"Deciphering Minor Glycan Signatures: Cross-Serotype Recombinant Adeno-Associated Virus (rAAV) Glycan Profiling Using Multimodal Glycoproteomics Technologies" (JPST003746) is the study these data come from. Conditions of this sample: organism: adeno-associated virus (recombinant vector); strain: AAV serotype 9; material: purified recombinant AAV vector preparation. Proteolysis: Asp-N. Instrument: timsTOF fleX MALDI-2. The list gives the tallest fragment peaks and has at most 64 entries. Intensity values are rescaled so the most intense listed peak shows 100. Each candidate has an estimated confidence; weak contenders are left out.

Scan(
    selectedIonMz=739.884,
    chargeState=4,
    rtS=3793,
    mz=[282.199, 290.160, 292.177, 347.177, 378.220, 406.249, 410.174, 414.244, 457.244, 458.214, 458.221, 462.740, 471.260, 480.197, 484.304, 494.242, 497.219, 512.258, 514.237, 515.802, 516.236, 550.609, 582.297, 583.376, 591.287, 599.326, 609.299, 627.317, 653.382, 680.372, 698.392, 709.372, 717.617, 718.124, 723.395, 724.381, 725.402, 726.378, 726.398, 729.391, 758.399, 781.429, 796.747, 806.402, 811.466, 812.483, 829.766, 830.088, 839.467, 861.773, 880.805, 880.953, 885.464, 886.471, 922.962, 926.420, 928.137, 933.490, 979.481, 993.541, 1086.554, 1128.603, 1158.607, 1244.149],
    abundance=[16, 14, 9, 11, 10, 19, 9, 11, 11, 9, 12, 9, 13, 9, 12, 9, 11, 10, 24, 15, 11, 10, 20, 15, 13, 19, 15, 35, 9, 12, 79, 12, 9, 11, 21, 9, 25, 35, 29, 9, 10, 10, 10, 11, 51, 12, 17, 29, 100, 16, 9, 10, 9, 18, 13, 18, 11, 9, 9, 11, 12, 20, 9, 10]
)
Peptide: DNARGLVLPGYKYLGPGN[Deamidated]GLDKGEPVNAA - more likely than not, 80% or other - less likely, 20%
Precursor neutral mass: 2955.507 Da
Fragment assignments: 471.260 is y5, 514.237 is b5, 599.326 is a6, 609.299 is b6-H2O, 627.317 is b6, 698.392 is a7, 724.381 is b13²⁺, 726.398 is b7, 839.467 is b8, 861.773 is b25³⁺, 886.471 is b17²⁺, 993.541 is b10, 1086.554 is b21²⁺